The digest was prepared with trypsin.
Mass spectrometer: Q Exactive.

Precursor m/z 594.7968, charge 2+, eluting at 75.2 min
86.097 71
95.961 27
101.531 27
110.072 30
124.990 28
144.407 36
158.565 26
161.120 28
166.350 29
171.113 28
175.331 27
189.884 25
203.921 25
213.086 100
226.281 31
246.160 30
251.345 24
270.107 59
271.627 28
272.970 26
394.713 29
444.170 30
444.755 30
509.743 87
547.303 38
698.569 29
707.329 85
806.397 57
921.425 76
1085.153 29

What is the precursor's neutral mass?
The value is 1187.579 Da, the product of (m/z − 1.00728) and 2.

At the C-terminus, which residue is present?
R, arginine.

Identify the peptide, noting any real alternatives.
#1 LGPDVC(cam)C(cam)VLR: 99%

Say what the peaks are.
y_4 at 547.303, y_5 at 707.329, y_6 at 806.397, y_7 at 921.425, y_8 2+ at 509.743, b_2 at 171.113, internal-GPD at 270.107, immonium L/I at 86.097

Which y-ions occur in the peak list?
y4, y5, y6, y7 and y8.